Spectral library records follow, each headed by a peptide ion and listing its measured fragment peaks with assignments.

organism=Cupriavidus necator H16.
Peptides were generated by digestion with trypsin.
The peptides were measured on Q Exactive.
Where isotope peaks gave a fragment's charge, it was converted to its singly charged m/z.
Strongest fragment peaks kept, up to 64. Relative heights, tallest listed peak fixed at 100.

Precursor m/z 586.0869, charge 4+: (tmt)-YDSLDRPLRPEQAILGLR
2341.337	100 = precursor
2323.308	2
2186.207	13
2112.159	2
2054.126	8 = b16
1998.109	2
1884.024	3 = b14
1856.027	4 = a14
1834.071	14 = y16
1770.937	5 = b13
1753.908	3 = b13-NH3
1742.946	3 = a13
1682.876	3 = b12-NH3
1671.907	1
1616.928	3 = y14-NH3
1571.846	2 = b11
1554.815	4 = b11-NH3
1518.929	9 = y13
1501.904	3 = y13-NH3
1362.824	12 = y12
1328.720	7 = b9-NH3
1300.724	2
1127.643	2
1016.557	13
996.583	3 = y9
979.508	3 = b6
951.514	1 = a6
883.476	4
823.404	4 = b5
814.452	2
812.467	3
770.491	2 = y7
736.410	5
718.397	2
708.373	1 = b4
642.432	3 = y6
635.362	3
595.292	5 = b3
571.395	4 = y5
508.262	8 = b2
473.259	2
472.298	2
458.310	6 = y4
376.277	5
359.214	3
345.226	4 = y3
328.199	1 = y3-NH3
271.177	3 = y2-NH3
230.171	9 = intact tag
227.104	2 = PE internal
183.150	2
175.120	20 = y1
173.151	1
158.093	5 = y1-NH3
143.119	3
136.077	6 = imm Y
133.087	2
133.044	2
120.082	8
116.072	3
115.087	2
112.088	4 = imm R-NH3
110.072	3
101.072	2 = imm Q
Estimated confidence: 99%

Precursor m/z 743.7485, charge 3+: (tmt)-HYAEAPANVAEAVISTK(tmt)
2228.243	13
2227.308	9
1871.012	8
1427.895	9
1382.694	15 = b11
1376.743	8
1329.695	8
1253.653	15 = b10
1199.780	9
1182.615	87 = b9
1176.661	16
1148.668	11
1142.761	10
1137.594	7
1083.547	98 = b8
1055.553	12 = a8
1052.586	17
1031.497	13
982.578	20
981.550	7
969.504	34 = b7
911.544	12
900.633	16
898.467	12 = b6
893.535	8
852.505	10
847.549	9 = y6
810.496	7
801.413	100 = b5
800.426	10
799.585	11
776.511	18 = y5
730.375	38 = b4
700.516	8
697.411	15
677.442	55 = y4
601.332	11 = b3
564.358	61 = y3
546.302	7
530.295	7 = b2
489.362	23
477.326	27 = y2
463.311	8
456.341	12
382.211	8 = PANV internal
376.278	53 = y1
367.231	9 = b1
358.231	24
343.256	16
330.236	9
315.262	7
283.142	33 = PAN internal
272.126	8 = AEA internal
266.127	10
230.172	73 = intact tag
201.088	10 = AE internal
175.120	12
173.151	12
169.098	8 = AP internal
167.094	80
143.119	6
136.077	11 = imm Y
120.082	6
110.072	8 = imm H
Estimated confidence: 99%

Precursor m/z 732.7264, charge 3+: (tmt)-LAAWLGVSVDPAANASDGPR
1665.860	11
1320.700	8
1256.591	6 = y13
1241.712	6 = b10
1070.488	20 = y11
1047.605	7
1027.616	5 = b8
1009.605	17 = b8-H2O
973.550	11
955.461	100 = y10
940.586	8 = b7
896.488	5
858.406	12 = y9
841.516	81 = b6
804.484	7
787.371	19 = y8
784.495	40 = b5
757.431	6
716.335	12 = y7
704.466	7
671.410	88 = b4
655.436	6
643.415	13 = a4
618.405	7
602.291	6 = y6
531.255	6 = y5
505.319	7
485.331	52 = b3
414.293	20 = b2
400.278	8
376.278	26
343.256	16 = b1
339.204	5
329.195	80 = y3
315.261	6 = a1
312.170	5 = y3-NH3
302.136	9 = SVD internal
296.162	5
284.125	7 = DPA internal
272.162	12
244.167	25
243.135	8
240.136	6 = PAA internal
230.172	44 = intact tag
226.120	13
215.140	11
213.088	6 = DP internal
187.109	15 = VS internal
185.093	6 = DP-CO internal
183.150	6
175.120	27 = y1
173.151	6
169.098	19 = PA internal
168.078	6
159.114	16 = VS-CO internal
159.093	16 = imm W
158.093	11 = y1-NH3
143.119	6
141.103	14 = PA-CO internal
136.077	26
120.082	34
110.072	24
102.056	7
101.072	7
Estimated confidence: 99%

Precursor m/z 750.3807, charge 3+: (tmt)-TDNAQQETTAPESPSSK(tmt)
1289.627	4 = b10
1271.600	3 = b10-H2O
1218.583	6 = b9
1200.572	11 = b9-H2O
1182.562	8
1167.552	11
1152.538	5
1117.531	5 = b8
1106.537	4
1080.520	3
1031.560	8 = y8
1016.488	27 = b7
999.463	4 = b7-NH3
966.476	4
960.523	76 = y7
942.512	5 = y7-H2O
887.446	35 = b6
870.421	8 = b6-NH3
863.471	7 = y6
859.450	3 = a6
819.409	4
776.414	6
759.386	61 = b5
742.360	7 = b5-NH3
734.428	33 = y5
731.392	9 = a5
716.419	4 = y5-H2O
705.365	4
648.354	8
647.396	62 = y4
631.328	52 = b4
604.319	4
603.332	7 = a4
568.296	3
560.290	28 = b3
550.342	12 = y3
476.260	4
463.310	11 = y2
446.247	12 = b2
376.278	11 = y1
341.148	5
334.142	12
314.136	16 = PES internal
306.147	24
296.126	7 = PES-H2O internal
289.120	6
278.117	6
261.122	7
258.110	11 = QE internal
240.099	6 = QE-H2O internal
230.172	16 = intact tag
230.115	3 = QE-CO internal
227.104	17 = PE internal
199.109	11 = PE-CO internal
195.078	7
185.093	12 = SP internal
177.103	100
167.083	5 = SP-H2O internal
157.098	4 = SP-CO internal
132.082	18
120.082	8
112.088	7
102.056	5 = imm E
101.072	11 = imm Q
Estimated confidence: 99%

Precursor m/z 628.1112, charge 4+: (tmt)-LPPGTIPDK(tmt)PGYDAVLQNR
1881.082	12
1820.878	12
1727.972	16
1701.915	100 = y13
1684.891	6 = y13-NH3
1645.998	6
1604.862	9 = y12
1546.798	13
1489.836	57 = y11
1334.719	6
1191.517	4
1132.577	26 = y10
1073.553	7
1035.522	8 = y9
1002.514	11
859.491	4
815.438	10 = y7
808.514	7 = b6
790.433	4
762.511	13
700.412	26 = y6
695.431	55 = b5
690.403	5
677.420	34 = b5-H2O
667.436	9 = a5
651.403	6
649.427	11
619.840	5
594.383	16 = b4
570.347	26 = PDK(tmt) internal
530.306	15 = y4
501.289	5
489.362	10
440.310	8 = b2
438.274	6
433.174	7 = PGYD internal
417.222	6 = y3
376.277	27
353.184	14 = PPGT internal
343.256	61 = b1
335.173	13
330.272	6
325.189	6
315.261	14 = a1
309.157	5
272.137	5 = y2-NH3
238.120	4
230.171	75 = intact tag
220.658	9
213.088	6 = PD internal
185.093	5 = PD-CO internal
183.150	5
183.089	9
175.120	23 = y1
173.151	7
159.092	7
158.093	6 = y1-NH3
155.082	9 = PG internal
143.119	5
136.076	17 = imm Y
120.082	14
112.088	4 = imm R-NH3
110.072	15
102.056	5
Estimated confidence: 99%

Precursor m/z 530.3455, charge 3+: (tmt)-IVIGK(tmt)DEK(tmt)
1433.907	100
1430.898	27
1416.887	7
1359.863	10
1280.789	11
1278.794	8
1273.772	5
1246.779	23 = y7
1231.770	5
1205.745	3
1147.712	13 = y6
1091.658	9
1084.717	12 = b6
1011.580	5
993.592	4
906.503	5
898.516	4
880.509	5
787.485	19
785.462	22
730.464	4
688.384	3
670.435	4
631.394	14
620.347	4 = y3
603.348	3
590.409	6
587.336	3
571.367	6
555.408	5 = b3
518.312	7
517.818	7 = y5^2+
505.320	11 = y2
458.283	11
447.314	4
442.324	12 = b2
419.241	6
376.277	17 = y1
343.256	21 = b1
330.142	4
315.261	14 = a1
276.168	55
273.120	4
272.173	5
269.126	3
259.141	4
255.146	7
232.141	4
230.171	64 = intact tag
212.104	4
186.154	6
183.150	4
175.120	15
173.150	8
162.088	5
158.093	5
155.127	4
143.119	5
136.076	5
120.081	5
117.067	14
112.088	4
110.072	7
101.072	7
Estimated confidence: 98%